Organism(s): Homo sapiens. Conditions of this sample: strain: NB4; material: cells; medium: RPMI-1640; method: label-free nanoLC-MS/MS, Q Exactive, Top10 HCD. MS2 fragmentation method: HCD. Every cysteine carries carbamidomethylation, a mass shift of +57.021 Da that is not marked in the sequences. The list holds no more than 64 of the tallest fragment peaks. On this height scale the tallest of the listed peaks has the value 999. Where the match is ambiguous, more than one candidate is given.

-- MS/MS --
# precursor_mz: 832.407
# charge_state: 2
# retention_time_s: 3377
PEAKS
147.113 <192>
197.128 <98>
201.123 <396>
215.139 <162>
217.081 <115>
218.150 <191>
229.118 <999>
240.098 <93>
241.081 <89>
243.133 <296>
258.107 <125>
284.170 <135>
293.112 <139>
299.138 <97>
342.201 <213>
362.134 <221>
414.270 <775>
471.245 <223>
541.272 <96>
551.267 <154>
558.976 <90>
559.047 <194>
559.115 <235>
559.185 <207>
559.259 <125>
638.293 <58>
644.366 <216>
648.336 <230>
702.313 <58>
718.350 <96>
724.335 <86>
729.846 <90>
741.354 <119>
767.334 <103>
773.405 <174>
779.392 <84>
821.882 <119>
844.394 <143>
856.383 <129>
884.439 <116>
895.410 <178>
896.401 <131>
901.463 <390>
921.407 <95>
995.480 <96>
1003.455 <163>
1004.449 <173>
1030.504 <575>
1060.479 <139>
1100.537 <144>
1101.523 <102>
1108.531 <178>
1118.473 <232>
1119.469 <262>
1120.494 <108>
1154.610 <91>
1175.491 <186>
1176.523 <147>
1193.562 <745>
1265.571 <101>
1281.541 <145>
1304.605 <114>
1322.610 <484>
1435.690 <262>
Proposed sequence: VEIEYEQETEPVAK
Chance of being right: 99%
PTMs: none | Chemical formula: C73H114N16O28 | Calculated mass: 1662.7988 Da | Matched intensity: 56% | Cleavages seen: 10 of 13 | Protein: Protein MAK16 homolog (MAK16, Q9BXY0) | Taxon: Homo sapiens
Annotation:
- 147.113: y1
- 218.150: y2
- 414.270: y4
- 644.366: y6
- 773.405: y7
- 901.463: y8
- 1030.504: y9
- 1193.562: y10
- 1322.610: y11
- 1435.690: y12
- 718.350: y12 2+
- 229.118: b2
- 342.201: b3
- 471.245: b4
- 884.439: y8-NH3
- 1304.605: y11-H2O
- 201.123: a2
- 197.128: int(PV)
- 215.139: int(EI-CO)
- 240.098: int(EQ-H2O)
- 243.133: int(EI)
- 258.107: int(EQ)
- 293.112: int(EY)